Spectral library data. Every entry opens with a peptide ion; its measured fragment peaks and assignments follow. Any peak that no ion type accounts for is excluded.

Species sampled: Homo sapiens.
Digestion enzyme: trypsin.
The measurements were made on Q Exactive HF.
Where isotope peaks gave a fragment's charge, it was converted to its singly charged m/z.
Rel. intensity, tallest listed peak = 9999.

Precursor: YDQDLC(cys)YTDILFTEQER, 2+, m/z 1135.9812
```text
- (175.119, 3740) [y1]
- (244.093, 4504) [internal-DQ]
- (251.102, 1389) [a2]
- (279.098, 2937) [b2]
- (304.163, 659) [y2]
- (357.175, 1210) [internal-QDL]
- (359.118, 3794) [internal-DQD]
- (407.155, 1465) [b3]
- (432.218, 1864) [y3]
- (472.203, 674) [internal-DQDL]
- (505.152, 1105) [b4-NH3]
- (522.181, 5278) [b4]
- (561.262, 1307) [y4]
- (607.276, 1260) [a5]
- (635.263, 778) [b5]
- (662.308, 5073) [y5]
- (792.346, 602) [y6-NH3]
- (809.377, 8202) [y6]
- (922.463, 7265) [y7]
- (1035.542, 6991) [y8]
- (1150.577, 3181) [y9]
- (1251.623, 9052) [y10]
- (1414.688, 9628) [y11]
- (1636.701, 9999) [y12]
- (1864.818, 1803) [y14]
```
Confidence: 0.90